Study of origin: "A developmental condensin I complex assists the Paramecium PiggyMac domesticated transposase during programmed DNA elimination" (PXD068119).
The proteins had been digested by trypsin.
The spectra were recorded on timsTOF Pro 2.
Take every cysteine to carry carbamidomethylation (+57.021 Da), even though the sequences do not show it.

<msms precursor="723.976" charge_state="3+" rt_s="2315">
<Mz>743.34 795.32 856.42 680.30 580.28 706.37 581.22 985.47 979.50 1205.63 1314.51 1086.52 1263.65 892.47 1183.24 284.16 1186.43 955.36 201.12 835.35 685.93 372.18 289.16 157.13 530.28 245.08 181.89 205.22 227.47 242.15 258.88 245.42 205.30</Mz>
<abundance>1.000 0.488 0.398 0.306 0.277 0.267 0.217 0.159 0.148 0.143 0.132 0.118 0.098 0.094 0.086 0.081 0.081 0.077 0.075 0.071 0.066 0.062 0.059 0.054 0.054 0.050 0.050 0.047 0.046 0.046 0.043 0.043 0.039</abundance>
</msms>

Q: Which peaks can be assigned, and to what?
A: 245.08 is internal DE, 289.16 is y2, 580.28 is y4, 581.22 is b5, 680.30 is b6, 743.34 is y5, 795.32 is b7, 856.42 is y6, 955.36 is b8, 985.47 is y7, 1086.52 is y8

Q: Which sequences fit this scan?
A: HAQDEVDCETEIYQYNR (99%)